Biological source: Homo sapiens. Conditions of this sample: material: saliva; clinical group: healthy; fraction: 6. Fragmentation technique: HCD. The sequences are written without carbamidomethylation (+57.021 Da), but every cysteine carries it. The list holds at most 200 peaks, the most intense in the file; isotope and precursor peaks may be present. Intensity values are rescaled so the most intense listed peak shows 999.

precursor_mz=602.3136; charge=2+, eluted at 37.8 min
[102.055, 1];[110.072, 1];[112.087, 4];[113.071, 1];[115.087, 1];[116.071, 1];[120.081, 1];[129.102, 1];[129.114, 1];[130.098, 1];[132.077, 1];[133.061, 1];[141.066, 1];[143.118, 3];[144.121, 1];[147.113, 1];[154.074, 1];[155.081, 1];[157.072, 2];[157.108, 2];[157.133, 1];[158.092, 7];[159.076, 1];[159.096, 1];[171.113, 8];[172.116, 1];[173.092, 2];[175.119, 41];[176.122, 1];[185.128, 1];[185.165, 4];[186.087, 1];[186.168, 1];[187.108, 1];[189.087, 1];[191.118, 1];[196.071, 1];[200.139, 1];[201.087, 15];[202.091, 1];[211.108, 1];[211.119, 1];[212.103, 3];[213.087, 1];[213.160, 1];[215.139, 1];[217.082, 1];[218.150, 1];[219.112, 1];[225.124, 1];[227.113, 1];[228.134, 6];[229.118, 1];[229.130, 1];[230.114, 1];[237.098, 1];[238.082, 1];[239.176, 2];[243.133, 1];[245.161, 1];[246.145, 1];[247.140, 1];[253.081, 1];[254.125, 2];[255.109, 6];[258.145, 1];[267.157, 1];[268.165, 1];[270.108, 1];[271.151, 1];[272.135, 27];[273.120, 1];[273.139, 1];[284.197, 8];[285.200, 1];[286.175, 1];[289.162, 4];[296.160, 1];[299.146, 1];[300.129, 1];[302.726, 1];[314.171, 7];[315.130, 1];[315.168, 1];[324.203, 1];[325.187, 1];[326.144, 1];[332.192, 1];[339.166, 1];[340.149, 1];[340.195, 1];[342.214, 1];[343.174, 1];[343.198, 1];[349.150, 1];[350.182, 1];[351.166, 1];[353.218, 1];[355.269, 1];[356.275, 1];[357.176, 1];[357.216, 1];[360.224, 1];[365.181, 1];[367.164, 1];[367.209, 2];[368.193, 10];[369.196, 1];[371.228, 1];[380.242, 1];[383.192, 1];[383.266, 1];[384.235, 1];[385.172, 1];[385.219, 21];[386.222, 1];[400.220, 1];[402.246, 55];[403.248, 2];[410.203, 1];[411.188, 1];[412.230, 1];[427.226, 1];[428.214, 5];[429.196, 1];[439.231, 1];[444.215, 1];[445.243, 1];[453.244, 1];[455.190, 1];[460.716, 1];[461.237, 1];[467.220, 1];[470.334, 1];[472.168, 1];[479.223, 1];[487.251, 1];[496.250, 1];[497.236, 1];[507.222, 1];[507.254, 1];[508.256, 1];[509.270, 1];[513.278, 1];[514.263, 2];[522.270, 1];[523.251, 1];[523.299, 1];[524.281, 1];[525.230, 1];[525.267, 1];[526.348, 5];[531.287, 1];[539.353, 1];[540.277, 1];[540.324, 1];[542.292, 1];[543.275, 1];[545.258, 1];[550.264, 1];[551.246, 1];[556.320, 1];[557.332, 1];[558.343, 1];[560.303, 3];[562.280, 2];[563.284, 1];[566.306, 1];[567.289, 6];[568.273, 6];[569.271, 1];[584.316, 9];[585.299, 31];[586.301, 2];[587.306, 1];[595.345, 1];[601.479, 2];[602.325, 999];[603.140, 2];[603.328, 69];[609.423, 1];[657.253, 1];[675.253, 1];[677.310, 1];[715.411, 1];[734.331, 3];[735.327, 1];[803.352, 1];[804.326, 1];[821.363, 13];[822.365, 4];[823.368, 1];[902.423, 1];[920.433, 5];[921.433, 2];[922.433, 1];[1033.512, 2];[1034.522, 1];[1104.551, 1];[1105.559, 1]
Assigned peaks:
m/z 821.363: y8
m/z 171.113: b2
m/z 284.197: b3
m/z 920.433: y9
m/z 822.365: y8 isotope
m/z 143.118: a2
m/z 734.331: y7
m/z 1033.512: y10
m/z 921.433: y9 isotope
m/z 562.280: y5
m/z 332.192: y3
m/z 200.139: y2-H2O
m/z 1104.551: y11
m/z 285.200: b3 isotope
m/z 355.269: a4
m/z 1034.522: y10 isotope
m/z 147.113: y1
m/z 411.188: y8 2+
m/z 823.368: y8 2nd isotope
m/z 172.116: b2 isotope
m/z 383.266: b4
m/z 315.168: y3-NH3
m/z 677.310: y6
m/z 545.258: y5-NH3
m/z 102.055: imm E
m/z 803.352: y8-H2O
m/z 1105.559: y11 isotope
m/z 563.284: y5 isotope
m/z 508.256: y10-H2O 2+
m/z 218.150: y2
m/z 922.433: y9 2nd isotope
m/z 129.102: y1-H2O
m/z 461.237: y4
m/z 144.121: a2 isotope
m/z 902.423: y9-H2O
m/z 356.275: a4 isotope
m/z 460.716: y9 2+
Ranked matches:
1) VALVSGDTENAK (prob. 90%)
Modified residues: none; Calculated mass: 1202.6143 Da; Bond coverage: 11 of 11; From protein: Extracellular matrix protein 1 (ECM1, Q16610); Location: 507-518; Organism: Homo sapiens; Observed mass: 1202.613 Da; Stretches of unproven order: none